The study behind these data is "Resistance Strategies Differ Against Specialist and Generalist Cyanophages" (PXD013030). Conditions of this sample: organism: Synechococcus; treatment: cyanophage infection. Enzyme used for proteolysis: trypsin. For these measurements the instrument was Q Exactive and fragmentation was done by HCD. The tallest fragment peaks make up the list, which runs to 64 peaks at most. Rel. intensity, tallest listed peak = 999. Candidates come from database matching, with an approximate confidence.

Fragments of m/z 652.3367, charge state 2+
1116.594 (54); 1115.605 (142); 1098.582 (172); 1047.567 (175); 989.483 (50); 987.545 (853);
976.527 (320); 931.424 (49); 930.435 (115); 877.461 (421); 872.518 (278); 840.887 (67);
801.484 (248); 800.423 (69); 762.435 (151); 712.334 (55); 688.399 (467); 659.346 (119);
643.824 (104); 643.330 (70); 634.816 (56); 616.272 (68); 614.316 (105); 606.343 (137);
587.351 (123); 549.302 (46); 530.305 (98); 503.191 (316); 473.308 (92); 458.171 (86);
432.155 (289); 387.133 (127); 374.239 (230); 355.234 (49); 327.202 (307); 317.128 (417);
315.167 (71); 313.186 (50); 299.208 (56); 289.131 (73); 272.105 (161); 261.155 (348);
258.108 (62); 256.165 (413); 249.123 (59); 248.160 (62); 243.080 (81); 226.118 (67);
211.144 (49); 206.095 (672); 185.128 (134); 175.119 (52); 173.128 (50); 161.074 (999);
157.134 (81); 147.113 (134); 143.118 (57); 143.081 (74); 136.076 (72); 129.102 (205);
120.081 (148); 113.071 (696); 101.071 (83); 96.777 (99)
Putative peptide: [Carbamidomethyl]-MQDAITNVINK (prob. 0.75) / M[Carbamidomethyl]QDAITNVINK (prob. 0.15)
Peaks accounted for for the first candidate: y1+ 147.113 | y2+ 261.155 | y3+ 374.239 | y4+ 473.308 | y5+ 587.351 | y6+ 688.399 | y7+ 801.484 | y8+ 872.518 | y9+ 987.545 | y10+ 1115.605 | b2+ 317.128 | b3+ 432.155 | b4+ 503.191 | b5+ 616.272 | b8+ 930.435 | y1-H2O+ 129.102 | y10-NH3+ 1098.582 | y10-H2O++ 549.302 | a1+ 161.074 | a2+ 289.131 | precursor-H2O++ 643.330 | precursor-NH3++ 643.824 | int(AI-CO) 157.134 | int(AI) 185.128 | int(TNV) 315.167 | int(NVI) 327.202 | immonium Q 101.071